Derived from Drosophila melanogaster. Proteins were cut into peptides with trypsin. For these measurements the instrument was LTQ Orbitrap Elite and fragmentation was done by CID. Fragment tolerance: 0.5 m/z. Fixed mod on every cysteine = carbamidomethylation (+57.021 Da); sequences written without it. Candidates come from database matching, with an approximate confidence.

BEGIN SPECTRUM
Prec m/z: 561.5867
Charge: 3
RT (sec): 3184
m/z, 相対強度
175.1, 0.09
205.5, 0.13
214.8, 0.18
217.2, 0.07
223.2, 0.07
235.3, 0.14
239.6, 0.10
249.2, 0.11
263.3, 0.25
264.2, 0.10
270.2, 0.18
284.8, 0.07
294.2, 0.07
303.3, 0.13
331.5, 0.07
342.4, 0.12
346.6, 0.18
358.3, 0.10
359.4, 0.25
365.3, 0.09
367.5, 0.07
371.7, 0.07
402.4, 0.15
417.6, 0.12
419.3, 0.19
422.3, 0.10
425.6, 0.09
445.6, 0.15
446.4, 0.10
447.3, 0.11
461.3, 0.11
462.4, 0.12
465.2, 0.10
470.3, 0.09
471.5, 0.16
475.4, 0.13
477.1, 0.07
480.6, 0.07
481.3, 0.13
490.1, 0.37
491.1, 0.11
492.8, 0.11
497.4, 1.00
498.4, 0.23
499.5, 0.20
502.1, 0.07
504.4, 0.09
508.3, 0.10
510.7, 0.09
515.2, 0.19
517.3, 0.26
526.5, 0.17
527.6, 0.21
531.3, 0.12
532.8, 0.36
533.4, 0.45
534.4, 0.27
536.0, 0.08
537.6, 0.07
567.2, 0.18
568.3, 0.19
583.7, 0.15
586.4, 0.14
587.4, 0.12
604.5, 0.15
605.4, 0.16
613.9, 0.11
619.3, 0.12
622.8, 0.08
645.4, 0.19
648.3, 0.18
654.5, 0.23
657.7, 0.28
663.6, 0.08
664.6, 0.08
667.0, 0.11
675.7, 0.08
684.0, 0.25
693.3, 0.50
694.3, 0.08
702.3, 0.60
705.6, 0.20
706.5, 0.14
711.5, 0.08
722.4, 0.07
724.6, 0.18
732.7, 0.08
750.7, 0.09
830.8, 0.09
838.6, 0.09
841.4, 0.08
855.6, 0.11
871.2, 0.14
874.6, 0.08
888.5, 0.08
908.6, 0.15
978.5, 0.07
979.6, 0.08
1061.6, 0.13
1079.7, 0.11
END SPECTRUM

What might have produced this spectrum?
FDASELEDATASSPSR
Conf.: 0.99
Also possible: none found

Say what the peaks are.
533.4 → y5
490.1 → b9++
263.3 → b2
359.4 → y3
705.6 → y7
645.4 → b6-H2O
604.5 → y6
235.3 → a2
1079.7 → b10
175.1 → y1
675.7 → y13++
874.6 → y9-NH3
663.6 → b6
978.5 → b9
502.1 → y10-H2O++